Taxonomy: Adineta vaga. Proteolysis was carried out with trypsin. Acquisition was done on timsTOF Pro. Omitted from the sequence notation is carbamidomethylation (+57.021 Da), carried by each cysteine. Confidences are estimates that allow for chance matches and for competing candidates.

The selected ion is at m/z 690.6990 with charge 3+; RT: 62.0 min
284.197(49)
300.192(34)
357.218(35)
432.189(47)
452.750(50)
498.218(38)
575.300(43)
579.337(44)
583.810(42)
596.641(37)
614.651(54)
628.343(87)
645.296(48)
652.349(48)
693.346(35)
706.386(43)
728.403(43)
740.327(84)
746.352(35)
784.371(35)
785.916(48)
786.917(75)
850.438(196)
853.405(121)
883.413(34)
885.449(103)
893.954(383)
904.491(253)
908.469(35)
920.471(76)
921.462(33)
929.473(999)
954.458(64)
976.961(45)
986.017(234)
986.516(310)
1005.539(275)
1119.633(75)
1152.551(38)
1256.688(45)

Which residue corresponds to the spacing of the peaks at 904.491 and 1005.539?
The match is threonine (T): gap 101.048, residue mass 101.048.

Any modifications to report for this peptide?
No, nothing to report.

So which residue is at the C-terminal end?
Residue: lysine (K).

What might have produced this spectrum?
{"VLASEDISHITPTQGFNIK": "99%"}

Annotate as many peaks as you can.
284.197 = b3, 357.218 = y3-NH3, 452.750 = y8²⁺, 583.810 = b11²⁺, 628.343 = y11²⁺, 706.386 = y6, 728.403 = y13²⁺, 785.916 = y14²⁺, 850.438 = y15²⁺, 885.449 = y16-NH3²⁺, 893.954 = y16²⁺, 904.491 = y8, 920.471 = y17-H2O²⁺, 929.473 = y17²⁺, 986.017 = y18²⁺, 986.516 = y18²⁺ M+1, 1005.539 = y9

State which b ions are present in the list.
b3 and b11.